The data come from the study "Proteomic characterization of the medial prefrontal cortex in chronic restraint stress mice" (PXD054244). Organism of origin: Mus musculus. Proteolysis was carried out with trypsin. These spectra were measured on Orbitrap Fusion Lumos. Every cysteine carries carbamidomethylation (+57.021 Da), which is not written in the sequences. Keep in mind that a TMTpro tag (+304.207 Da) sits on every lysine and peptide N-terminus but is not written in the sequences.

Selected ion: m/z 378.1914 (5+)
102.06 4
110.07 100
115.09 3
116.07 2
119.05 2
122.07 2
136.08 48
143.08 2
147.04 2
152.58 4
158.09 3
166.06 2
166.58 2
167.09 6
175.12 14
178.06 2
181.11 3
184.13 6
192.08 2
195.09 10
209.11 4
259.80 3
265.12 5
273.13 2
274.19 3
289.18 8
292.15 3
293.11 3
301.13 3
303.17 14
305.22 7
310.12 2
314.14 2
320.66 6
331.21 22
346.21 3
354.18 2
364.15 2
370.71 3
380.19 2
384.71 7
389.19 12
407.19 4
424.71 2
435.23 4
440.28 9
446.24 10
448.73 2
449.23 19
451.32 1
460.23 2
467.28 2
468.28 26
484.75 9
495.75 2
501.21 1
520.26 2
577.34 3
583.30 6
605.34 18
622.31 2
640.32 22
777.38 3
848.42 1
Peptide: YHYEAAAHGHDGVR
ID confidence: 0.99
PTMs: only the fixed ones
Molecular formula: C77[13C]7H120N24[15N]2O24
Matched intensity: 89%
Bonds covered: 13 of 13
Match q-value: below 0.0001
Precursor neutral mass: 1885.921 Da
Annotation: 175.12 y1 | 274.19 y2 | 331.21 y3 | 446.24 y4 | 583.30 y5 | 292.15 y5²⁺ | 640.32 y6 | 320.66 y6²⁺ | 777.38 y7 | 389.19 y7²⁺ | 259.80 y7³⁺ | 848.42 y8 | 424.71 y8²⁺ | 460.23 y9²⁺ | 495.75 y10²⁺ | 468.28 b1 | 605.34 b2 | 303.17 b2²⁺ | 384.71 b3²⁺ | 449.23 b4²⁺ | 484.75 b5²⁺ | 520.26 b6²⁺ | 158.09 y1-NH3 | 622.31 y6-H2O | 380.19 y7-H2O²⁺ | 440.28 a1 | 577.34 a2 | 115.09 internal AA-CO | 143.08 internal AA | 167.09 internal HG-CO | 181.11 internal AH-CO | 195.09 internal HG | 209.11 internal AH | 265.12 internal YE-CO | 273.13 internal HY-CO | 293.11 internal YE | 301.13 internal HY | 310.12 internal GHD | 364.15 internal YEA | 501.21 internal HYEA | 102.06 immonium E | 110.07 immonium H | 136.08 immonium Y | 305.22 tag ion